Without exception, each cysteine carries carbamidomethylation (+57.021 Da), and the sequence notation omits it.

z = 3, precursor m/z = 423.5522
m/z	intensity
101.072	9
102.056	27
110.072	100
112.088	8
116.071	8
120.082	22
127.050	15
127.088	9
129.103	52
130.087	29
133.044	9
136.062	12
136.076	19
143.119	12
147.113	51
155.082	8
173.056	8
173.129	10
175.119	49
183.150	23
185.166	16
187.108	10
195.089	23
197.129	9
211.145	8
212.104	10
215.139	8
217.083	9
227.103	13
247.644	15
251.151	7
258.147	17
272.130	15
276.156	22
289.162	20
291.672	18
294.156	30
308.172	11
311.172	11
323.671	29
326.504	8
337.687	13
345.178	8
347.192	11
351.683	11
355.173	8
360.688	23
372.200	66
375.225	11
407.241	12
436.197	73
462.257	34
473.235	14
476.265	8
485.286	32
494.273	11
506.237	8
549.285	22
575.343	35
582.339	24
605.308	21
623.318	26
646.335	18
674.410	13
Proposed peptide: VGHLSEPLM[Oxidation]NR
Confidence: 99%
Modified residues: oxidation on M9; Chemical formula: C53H89N17O17S; Monoisotopic mass: 1267.6343 Da; Precursor error: +0.4 ppm; Share of listed intensity explained: 60%; Bonds covered: 8 of 10; Protein match: FAST kinase domain-containing protein 4 (TBRG4, Q969Z0); Position in protein: 231-241; Organism: Homo sapiens
Fragment matches: 175.12 y1; 289.16 y2; 436.20 y3; 549.29 y4; 646.34 y5; 323.67 y5++; 294.16 b3; 407.24 b4; 494.27 b5; 623.32 b6; 360.69 b7++; 372.20 y3-CH4SO; 485.29 y4-CH4SO; 582.34 y5-CH4SO; 291.67 y5-CH4SO++; 476.27 b5-H2O; 605.31 b6-H2O; 351.68 b7-H2O++; 129.10 a2; 183.15 internal PL-CO; 195.09 internal GH; 211.15 internal PL; 217.08 internal SE; 227.10 internal EP; 251.15 internal HL; 308.17 internal GHL; 102.06 Imm-E; 110.07 Imm-H; 112.09 Imm-R-NH3

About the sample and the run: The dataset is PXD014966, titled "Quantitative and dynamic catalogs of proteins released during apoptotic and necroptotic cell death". The sample material stems from Homo sapiens. The sample: time: 1 h; method: label-free. The enzyme used for digestion was trypsin. Fragmentation used: HCD.